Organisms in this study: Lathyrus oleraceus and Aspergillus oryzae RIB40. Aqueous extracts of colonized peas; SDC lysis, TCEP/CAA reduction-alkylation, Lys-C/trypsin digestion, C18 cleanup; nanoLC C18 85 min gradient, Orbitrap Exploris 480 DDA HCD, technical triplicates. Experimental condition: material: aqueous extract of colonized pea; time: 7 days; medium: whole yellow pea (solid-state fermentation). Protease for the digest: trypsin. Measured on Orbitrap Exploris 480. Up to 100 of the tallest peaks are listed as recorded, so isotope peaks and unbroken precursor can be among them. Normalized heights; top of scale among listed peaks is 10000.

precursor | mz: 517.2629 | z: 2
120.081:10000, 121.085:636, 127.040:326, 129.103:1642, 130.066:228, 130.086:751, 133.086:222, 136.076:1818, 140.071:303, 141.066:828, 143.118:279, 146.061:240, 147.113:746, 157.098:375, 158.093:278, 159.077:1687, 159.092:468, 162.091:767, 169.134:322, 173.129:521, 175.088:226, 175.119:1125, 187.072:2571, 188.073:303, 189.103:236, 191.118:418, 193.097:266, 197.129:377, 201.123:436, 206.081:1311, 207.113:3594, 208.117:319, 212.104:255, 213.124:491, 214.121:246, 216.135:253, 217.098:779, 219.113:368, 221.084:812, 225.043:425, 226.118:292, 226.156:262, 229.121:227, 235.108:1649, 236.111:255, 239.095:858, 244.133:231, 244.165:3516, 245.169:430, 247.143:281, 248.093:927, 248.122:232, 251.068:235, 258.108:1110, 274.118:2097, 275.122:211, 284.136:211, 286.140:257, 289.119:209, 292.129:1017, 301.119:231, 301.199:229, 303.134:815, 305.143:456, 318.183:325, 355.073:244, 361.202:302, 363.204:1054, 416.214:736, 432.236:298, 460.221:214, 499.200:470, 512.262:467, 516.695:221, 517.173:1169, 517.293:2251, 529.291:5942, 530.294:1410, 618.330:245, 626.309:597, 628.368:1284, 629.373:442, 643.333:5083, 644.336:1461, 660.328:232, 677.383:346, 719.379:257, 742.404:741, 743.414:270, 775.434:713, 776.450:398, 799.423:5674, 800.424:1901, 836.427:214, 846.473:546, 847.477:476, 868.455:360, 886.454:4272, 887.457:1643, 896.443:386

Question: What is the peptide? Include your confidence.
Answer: FSGVNPAWR
Match confidence: 99%

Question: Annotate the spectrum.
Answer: 120.081 Imm-F, 121.085 Imm-F M+1, 129.103 internal GV-28, 157.098 internal GV, 158.093 y1-17, 159.092 Imm-W, 175.119 y1, 207.113 a2, 208.117 a2 M+1, 212.104 internal NP, 214.121 internal VN, 217.098 b2-18, 235.108 b2, 236.111 b2 M+1, 274.118 b3-18, 275.122 b3-18 M+1, 292.129 b3, 361.202 y2, 432.236 y3, 512.262 y4-17, 529.291 y4, 530.294 y4 M+1, 626.309 y5-17, 643.333 y5, 644.336 y5 M+1, 742.404 y6, 799.423 y7, 800.424 y7 M+1, 868.455 y8-18, 886.454 y8, 887.457 y8 M+1
Likely co-fragmented peptide: GEAFVIGDPK, 2+, precursor 516.77. Ions: 147.113 y1, 187.072 b2, 244.165 y2, 258.108 b3, 416.214 y4, 628.368 y6, 775.434 y7, 846.473 y8